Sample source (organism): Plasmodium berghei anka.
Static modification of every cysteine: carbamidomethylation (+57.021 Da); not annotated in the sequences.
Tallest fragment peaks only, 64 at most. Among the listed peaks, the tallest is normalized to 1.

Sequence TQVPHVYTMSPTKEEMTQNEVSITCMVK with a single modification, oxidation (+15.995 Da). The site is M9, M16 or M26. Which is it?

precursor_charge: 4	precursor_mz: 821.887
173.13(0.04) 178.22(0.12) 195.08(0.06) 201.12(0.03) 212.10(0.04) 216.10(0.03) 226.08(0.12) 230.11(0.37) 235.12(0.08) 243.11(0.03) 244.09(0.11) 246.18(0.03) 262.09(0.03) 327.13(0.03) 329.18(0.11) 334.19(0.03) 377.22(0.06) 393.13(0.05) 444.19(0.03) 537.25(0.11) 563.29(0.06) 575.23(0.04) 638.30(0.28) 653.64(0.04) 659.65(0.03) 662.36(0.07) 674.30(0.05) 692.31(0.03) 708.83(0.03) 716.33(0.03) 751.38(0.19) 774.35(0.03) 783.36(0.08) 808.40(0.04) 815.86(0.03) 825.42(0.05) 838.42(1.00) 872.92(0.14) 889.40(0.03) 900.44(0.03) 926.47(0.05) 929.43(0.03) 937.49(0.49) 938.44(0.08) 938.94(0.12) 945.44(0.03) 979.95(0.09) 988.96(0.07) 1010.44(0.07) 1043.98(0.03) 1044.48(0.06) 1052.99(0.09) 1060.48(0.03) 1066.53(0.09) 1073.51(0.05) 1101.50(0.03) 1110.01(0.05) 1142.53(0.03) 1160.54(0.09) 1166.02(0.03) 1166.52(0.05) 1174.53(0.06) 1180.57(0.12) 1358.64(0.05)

Putting the modification on M9 matches b15(2+) at 872.92, b10 at 1160.54 and b12 at 1358.64; putting it on M16 does not. For y5 at 638.30, y7 at 838.42 and y8 at 937.49, M9 gives a match and placement on M26 gives none. Position of the modification: M9. Written out: TQVPHVYTM(ox)SPTKEEMTQNEVSITCMVK.

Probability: 99%
Identified fragments: 173.13 -> SI-28 internal; 201.12 -> SI internal; 212.10 -> b2-18; 216.10 -> NE-28 internal; 226.08 -> NE-18 internal; 230.11 -> b2; 235.12 -> PH internal; 243.11 -> QN internal; 244.09 -> NE internal; 246.18 -> y2; 262.09 -> TC internal; 329.18 -> b3; 334.19 -> VPH internal; 377.22 -> y3; 393.13 -> TCM internal; 537.25 -> y4; 563.29 -> b5; 638.30 -> y5; 659.65 -> b17(3+); 662.36 -> b6; 716.33 -> PTKEEM internal; 751.38 -> y6; 783.36 -> b20(3+); 808.40 -> b14(2+); 825.42 -> b7; 838.42 -> y7; 872.92 -> b15(2+); 926.47 -> b8; 929.43 -> b16-18(2+); 937.49 -> y8; 938.44 -> b16(2+); 938.94 -> b16(2+) iso1; 979.95 -> b17-18(2+); 988.96 -> b17(2+); 1043.98 -> b18-18(2+); 1044.48 -> b18-17(2+); 1052.99 -> b18(2+); 1066.53 -> y9; 1073.51 -> b9; 1101.50 -> b19-17(2+); 1110.01 -> b19(2+); 1142.53 -> b10-18; 1160.54 -> b10; 1166.02 -> b20-17(2+); 1166.52 -> b20-17(2+) iso1; 1174.53 -> b20(2+); 1180.57 -> y10; 1358.64 -> b12